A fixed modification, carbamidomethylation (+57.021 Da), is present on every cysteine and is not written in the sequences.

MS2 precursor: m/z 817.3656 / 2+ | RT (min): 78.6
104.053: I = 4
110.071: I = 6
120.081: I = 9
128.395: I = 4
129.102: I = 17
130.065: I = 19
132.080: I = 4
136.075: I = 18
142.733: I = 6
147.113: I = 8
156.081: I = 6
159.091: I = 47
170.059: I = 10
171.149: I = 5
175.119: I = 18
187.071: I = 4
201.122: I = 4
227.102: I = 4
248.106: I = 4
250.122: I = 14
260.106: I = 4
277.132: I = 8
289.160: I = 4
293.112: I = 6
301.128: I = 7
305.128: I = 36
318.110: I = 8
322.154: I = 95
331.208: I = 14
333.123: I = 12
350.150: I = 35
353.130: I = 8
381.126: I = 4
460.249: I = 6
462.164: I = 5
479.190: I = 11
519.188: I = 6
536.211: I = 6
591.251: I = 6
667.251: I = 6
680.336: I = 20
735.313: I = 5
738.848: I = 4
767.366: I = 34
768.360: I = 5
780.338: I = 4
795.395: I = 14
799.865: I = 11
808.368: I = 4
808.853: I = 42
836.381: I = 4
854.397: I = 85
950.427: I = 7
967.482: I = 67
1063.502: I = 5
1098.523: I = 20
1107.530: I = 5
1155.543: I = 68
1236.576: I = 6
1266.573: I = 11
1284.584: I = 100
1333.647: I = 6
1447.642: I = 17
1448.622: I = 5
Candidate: WYEGMLSSGYEGVR [firm]
PTMs: none
Elemental formula: C73H104N18O23S
Precursor error: -4.6 ppm
Explained intensity: 72%
Backbone bonds with an ion: 11 of 13
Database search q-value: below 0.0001
Organism: Marchantia polymorpha
Precursor neutral mass: 1632.717 Da
Fragment matches:
- 175.119: y(1)
- 331.208: y(3)
- 460.249: y(4)
- 680.336: y(6)
- 767.366: y(7)
- 854.397: y(8)
- 967.482: y(9)
- 1098.523: y(10)
- 1155.543: y(11)
- 1284.584: y(12)
- 1447.642: y(13)
- 350.150: b(2)
- 479.190: b(3)
- 536.211: b(4)
- 667.251: b(5)
- 780.338: b(6)
- 836.381: y(8)-H2O
- 1266.573: y(12)-H2O
- 322.154: a(2)
- 808.368: prec-H2O^2
- 808.853: prec-NH3^2
- 187.071: internal EG
- 201.122: internal LS
- 293.112: internal YE
- 318.110: internal EGM
- 104.053: M immonium
- 136.075: Y immonium
- 159.091: W immonium

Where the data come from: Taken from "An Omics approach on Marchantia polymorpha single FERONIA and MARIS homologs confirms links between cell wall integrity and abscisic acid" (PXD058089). Species sampled: Marchantia polymorpha. Sample details: run type: fraction series; material: thallus with rhizoids; pooled conditions: Tak-1, Tak-2, Mpfer-1, Mpmri-1; extract: strong cation exchange fractionation; fraction: SCX fraction 8. The digestion used trypsin. The peptide ions were fragmented by HCD; the mass spectrometer was Q Exactive Plus.